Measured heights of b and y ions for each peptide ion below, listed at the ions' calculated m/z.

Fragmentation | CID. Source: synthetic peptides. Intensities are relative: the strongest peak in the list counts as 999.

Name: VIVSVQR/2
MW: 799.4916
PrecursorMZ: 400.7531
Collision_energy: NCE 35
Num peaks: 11
175.119 30 y1
213.160 430 b2
294.677 50 y5++
303.178 40 y2
312.228 100 b3
351.219 10 y6++
489.278 230 y4
498.329 10 b5
588.346 999 y5
626.387 10 b6
701.430 10 y6

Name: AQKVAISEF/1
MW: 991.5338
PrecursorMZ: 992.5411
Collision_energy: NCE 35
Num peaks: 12
328.198 40 b3
382.161 20 y3
427.266 250 b4
495.245 30 y4
498.303 190 b5
566.282 40 y5
611.388 999 b6
665.350 50 y6
698.420 250 b7
793.445 200 y7
827.462 779 b8
921.504 20 y8

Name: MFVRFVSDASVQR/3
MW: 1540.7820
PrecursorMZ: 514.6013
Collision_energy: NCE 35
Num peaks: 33
175.119 30 y1
201.627 10 y3++
245.143 30 y4++
279.116 180 b2
280.661 50 y5++
303.178 170 y2
338.175 20 y6++
341.181 20 b5++
378.185 50 b3
381.691 90 y7++
390.715 280 b6++
402.246 240 y3
431.225 100 y8++
434.231 130 b7++
489.278 539 y4
491.744 300 b8++
504.759 70 y9++
527.263 160 b9++
534.286 30 b4
560.315 230 y5
570.779 140 b10++
582.810 120 y10++
620.313 20 b11++
632.344 999 y11++
675.342 160 y6
681.354 40 b5
684.342 50 b12++
705.878 759 y12++
762.374 340 y7
780.423 140 b6
867.455 50 b7
982.482 30 b8
1053.519 20 b9

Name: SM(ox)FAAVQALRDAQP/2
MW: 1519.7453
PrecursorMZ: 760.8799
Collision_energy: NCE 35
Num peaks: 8
586.294 20 y5
603.800 50 b11++
639.319 100 b12++
703.348 999 b13++
935.466 30 b9
1091.567 30 b10
1277.631 40 b12
1405.689 10 b13

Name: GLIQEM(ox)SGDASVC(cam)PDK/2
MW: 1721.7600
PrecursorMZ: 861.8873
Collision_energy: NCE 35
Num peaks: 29
262.140 20 y2
284.197 40 b3
359.193 480 y3
412.255 30 b4
518.224 10 y10++
519.223 999 y4
541.298 70 b5
618.292 170 y5
656.263 40 y12++
688.333 120 b6
705.324 420 y6
720.292 300 y13++
775.365 150 b7
776.361 490 y7
832.387 80 b8
833.377 130 y15++
891.388 110 y8
947.414 120 b9
948.409 320 y9
1018.451 260 b10
1035.441 400 y10
1105.483 110 b11
1182.477 290 y11
1204.551 539 b12
1311.519 320 y12
1364.582 579 b13
1439.578 90 y13
1461.635 10 b14
1576.662 50 b15

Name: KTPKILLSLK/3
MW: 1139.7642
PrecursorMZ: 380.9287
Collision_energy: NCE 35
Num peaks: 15
147.113 59 y1
284.694 118 b5++
287.202 118 y5++
327.203 118 b3
341.237 118 b6++
343.744 529 y6++
347.229 235 y3
407.792 59 y7++
455.298 235 b4
456.318 999 y8++
460.313 588 y4
497.837 235 b9++
506.842 705 y9++
573.397 353 y5
686.481 118 y6